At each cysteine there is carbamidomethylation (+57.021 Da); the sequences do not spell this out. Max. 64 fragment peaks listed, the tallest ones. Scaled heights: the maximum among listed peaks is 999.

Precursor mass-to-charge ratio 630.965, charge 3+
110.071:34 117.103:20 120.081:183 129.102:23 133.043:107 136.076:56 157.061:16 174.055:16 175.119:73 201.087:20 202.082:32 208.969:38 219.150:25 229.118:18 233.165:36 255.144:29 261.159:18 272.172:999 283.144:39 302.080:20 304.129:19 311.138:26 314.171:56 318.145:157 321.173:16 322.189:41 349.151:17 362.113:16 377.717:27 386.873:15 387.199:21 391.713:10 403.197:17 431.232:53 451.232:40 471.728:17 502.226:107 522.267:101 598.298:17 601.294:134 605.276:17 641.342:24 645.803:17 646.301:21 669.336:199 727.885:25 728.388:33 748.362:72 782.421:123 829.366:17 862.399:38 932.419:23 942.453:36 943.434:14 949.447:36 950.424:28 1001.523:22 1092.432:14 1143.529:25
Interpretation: AIHEAFLCSNFVDDPR
Match confidence: almost certain
Close rivals: none in contention
Elemental formula: C83H123N23O26S
Calculated monoisotopic mass: 1889.8730 Da
Share of listed intensity explained: 76%
Bonds covered: 13 of 15
Precursor neutral mass: 1889.873 Da
Stretches of unproven order: A1-H3
Ion assignments:
Imm-H	110.071
Imm-F	120.081
Imm-C(cam)	133.043
y1	175.119
int EA	201.087
int SN	202.082
int FL-CO	233.165
y2-NH3	255.144
int FL	261.159
y2	272.172
b3	322.189
int SNF	349.151
int CSN	362.113
y3	387.199
b7++	391.713
b4	451.232
b8++	471.728
y4	502.226
b5	522.267
y5	601.294
a6	641.342
b11++	645.803
b11++ 13C	646.301
b6	669.336
y6	748.362
b7	782.421
y7	862.399
y8-NH3	932.419
b8	942.453
y8	949.447
y9-NH3	1092.432
b10	1143.529

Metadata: The sample comes from Arabidopsis thaliana. Tissues homogenized, trypsin digested; full proteome fractionated by hydrophilic strong anion exchange (24 fractions), phosphopeptides IMAC-enriched and basic RP fractionated; native SEC (Superose 6, 80 fractions); DDA on Q Exactive HF. Experimental condition: strain: Columbia-0; genotype: wild type. The proteins had been digested by trypsin. Mass spectrometer: Q Exactive HF. Fragmentation method: HCD.